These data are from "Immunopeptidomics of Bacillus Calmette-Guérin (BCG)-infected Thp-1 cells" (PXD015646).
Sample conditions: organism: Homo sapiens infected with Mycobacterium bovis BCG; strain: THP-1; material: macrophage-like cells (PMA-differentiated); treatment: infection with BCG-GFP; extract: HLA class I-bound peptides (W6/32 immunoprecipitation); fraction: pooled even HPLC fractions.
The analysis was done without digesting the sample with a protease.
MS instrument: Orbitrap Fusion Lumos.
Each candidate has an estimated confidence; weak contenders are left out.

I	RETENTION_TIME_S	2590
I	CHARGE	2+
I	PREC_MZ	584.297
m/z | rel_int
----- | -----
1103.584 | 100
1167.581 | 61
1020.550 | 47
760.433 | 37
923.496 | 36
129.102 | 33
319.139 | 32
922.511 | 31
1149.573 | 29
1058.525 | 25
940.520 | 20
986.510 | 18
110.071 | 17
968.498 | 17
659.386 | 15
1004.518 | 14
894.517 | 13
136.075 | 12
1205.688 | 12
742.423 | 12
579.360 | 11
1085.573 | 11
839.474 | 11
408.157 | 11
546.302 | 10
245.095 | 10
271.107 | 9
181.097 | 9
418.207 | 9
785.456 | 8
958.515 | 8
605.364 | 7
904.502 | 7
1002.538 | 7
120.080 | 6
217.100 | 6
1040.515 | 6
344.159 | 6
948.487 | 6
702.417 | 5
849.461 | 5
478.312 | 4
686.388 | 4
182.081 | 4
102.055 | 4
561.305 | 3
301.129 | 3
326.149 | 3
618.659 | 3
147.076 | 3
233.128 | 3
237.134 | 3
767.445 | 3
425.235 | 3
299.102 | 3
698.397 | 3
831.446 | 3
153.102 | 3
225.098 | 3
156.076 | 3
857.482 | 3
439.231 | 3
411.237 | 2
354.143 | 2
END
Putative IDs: {"M(+15.99)PYTLKVHY": 0.99}
Explained intensity: 54% | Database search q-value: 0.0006 | Protein: Neutrophil cytosol factor 2 (NCF2, P19878) | Location: 350-358 | Residues the ladder does not order: none
Fragment matches: 110.07 -> imm(H), 136.08 -> imm(Y), 181.10 -> b2-CH4SO+, 182.08 -> y1+, 217.10 -> a2+, 245.10 -> b2+, 301.13 -> y2-H2O+, 319.14 -> y2+, 344.16 -> b3-CH4SO+, 408.16 -> b3+, 418.21 -> y3+, 478.31 -> internal LKVH, 546.30 -> y4+, 659.39 -> y5+, 686.39 -> b6-CH4SO+, 702.42 -> internal PYTLKV, 742.42 -> y6-H2O+, 760.43 -> y6+, 785.46 -> b7-CH4SO+, 831.45 -> b7-H2O+, 922.51 -> b8-CH4SO+, 923.50 -> y7+, 958.52 -> a8+, 968.50 -> b8-H2O+, 986.51 -> b8+, 1002.54 -> y8-H2O+, 1020.55 -> y8+, 1167.58 -> prec+